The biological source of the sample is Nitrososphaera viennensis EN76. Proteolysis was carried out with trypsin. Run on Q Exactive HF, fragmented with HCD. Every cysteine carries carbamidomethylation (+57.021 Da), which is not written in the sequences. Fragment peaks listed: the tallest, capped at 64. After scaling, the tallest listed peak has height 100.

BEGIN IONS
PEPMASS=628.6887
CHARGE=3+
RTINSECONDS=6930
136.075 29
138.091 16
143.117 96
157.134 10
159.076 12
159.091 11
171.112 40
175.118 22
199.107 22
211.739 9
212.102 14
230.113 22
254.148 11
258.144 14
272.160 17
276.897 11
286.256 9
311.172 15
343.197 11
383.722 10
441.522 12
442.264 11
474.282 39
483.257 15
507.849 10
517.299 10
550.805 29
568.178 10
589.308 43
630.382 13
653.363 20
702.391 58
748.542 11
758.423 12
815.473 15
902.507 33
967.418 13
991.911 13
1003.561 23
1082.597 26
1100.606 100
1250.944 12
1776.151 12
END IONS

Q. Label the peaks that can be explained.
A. 175.118: y1 +R | 474.282: y3 +WL | 589.308: y4 +D | 702.391: y5 +I | 815.473: y6 +L | 902.507: y7 +S | 1003.561: y8 +T | 1100.606: y9 +P | 550.805: y9(2+) | 171.112: b2 +AV | 258.144: b3 +S | 442.264: b5 +AL | 1082.597: y9-H2O | 311.172: b4-H2O | 653.363: b8-H2O | 143.117: a2 | 159.076: internal SA | 199.107: internal PT | 212.102: internal AGT-H2O | 230.113: internal AGT | 254.148: internal SAL-H2O | 272.160: internal SAL | 343.197: internal SALA | 159.091: Imm-W

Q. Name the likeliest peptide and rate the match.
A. AVSALAGTLPTSLIDWLR - almost certain

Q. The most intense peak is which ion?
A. It is y9 at m/z 1100.606: the last 9 residues (PTSLIDWLR), charge 1+.

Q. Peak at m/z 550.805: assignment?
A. m/z: 550.805 | Ion: y9(2+) | Description: the last 9 residues (PTSLIDWLR), charge 2+

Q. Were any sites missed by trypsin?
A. No missed sites.